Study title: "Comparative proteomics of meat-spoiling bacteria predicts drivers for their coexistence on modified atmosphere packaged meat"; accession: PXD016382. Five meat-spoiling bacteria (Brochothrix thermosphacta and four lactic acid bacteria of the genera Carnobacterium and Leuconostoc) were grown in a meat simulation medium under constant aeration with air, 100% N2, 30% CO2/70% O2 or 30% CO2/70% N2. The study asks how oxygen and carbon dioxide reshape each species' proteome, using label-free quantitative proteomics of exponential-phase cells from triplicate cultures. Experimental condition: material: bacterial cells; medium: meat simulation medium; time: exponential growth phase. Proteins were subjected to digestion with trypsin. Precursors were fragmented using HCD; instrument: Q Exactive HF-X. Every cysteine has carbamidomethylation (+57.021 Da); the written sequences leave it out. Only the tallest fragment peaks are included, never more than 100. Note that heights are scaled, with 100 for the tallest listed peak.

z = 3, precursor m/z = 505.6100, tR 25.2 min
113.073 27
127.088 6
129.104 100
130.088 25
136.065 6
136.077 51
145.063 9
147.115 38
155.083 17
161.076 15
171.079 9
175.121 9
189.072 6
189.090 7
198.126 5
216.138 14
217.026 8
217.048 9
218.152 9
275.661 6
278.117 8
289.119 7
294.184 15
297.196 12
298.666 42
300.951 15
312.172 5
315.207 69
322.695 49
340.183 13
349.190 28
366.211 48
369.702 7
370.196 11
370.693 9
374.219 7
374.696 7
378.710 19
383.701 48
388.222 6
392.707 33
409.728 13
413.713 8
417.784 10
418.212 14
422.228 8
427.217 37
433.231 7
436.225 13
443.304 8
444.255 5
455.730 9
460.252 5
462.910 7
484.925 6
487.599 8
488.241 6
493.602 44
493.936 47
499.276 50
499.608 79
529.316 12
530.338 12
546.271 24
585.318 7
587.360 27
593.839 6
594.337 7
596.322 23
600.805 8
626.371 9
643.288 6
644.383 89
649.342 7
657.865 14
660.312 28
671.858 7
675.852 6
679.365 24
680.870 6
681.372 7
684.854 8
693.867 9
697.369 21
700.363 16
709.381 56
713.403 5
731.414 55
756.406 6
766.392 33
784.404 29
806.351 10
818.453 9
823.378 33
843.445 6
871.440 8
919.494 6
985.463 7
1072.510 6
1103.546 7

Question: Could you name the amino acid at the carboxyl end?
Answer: The residue is lysine (K).

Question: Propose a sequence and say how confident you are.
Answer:
1. PGIRGDTSSGGSKPAK - very strong, 99%

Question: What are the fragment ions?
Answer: y1 at 147.12, y2 at 218.15, y3 at 315.21, y4 at 443.30, y5 at 530.34, y6 at 587.36, y6^2 at 294.18, y7 at 644.38, y7^2 at 322.70, y8 at 731.41, y8^2 at 366.21, y9 at 818.45, y9^2 at 409.73, y10 at 919.49, y10^2 at 460.25, y12^2 at 546.27, y14^2 at 680.87, y15^2 at 709.38, b2 at 155.08, b6 at 596.32, b6^2 at 298.67, b7 at 697.37, b7^2 at 349.19, b8 at 784.40, b8^2 at 392.71, b9 at 871.44, b9^2 at 436.23, b12 at 1072.51, b13^2 at 600.81, b14^2 at 649.34, b15^2 at 684.85, y1-18 at 129.10, y1-17 at 130.09, y3-18 at 297.20, y7-18 at 626.37, y8-18 at 713.40, y14-18^2 at 671.86, b7-18 at 679.37, b7-18^2 at 340.18, b8-18 at 766.39, b8-18^2 at 383.70, b9-18^2 at 427.22, b10-18^2 at 455.73, b15-18^2 at 675.85, a2 at 127.09, a8 at 756.41, a9 at 843.45, precursor-18^3 at 499.61, int SG at 145.06, int TS-18 at 171.08, int TS at 189.09, int SK-18 at 198.13, int SK at 216.14, int SSGG at 289.12, y14^2 iso1 at 681.37

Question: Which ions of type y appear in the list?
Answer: y1, y2, y3, y4, y5, y6, y7, y8, y9, y10, y12, y14 and y15.

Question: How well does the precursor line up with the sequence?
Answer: The mass error is +15.4 ppm, as the calculated m/z is 505.6022.

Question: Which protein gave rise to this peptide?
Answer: Elongation factor P (efp, A0AAW9K1X3, Carnobacterium maltaromaticum), residues 138 to 153.

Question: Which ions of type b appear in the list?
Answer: b2, b6, b7, b8, b9, b12, b13, b14 and b15.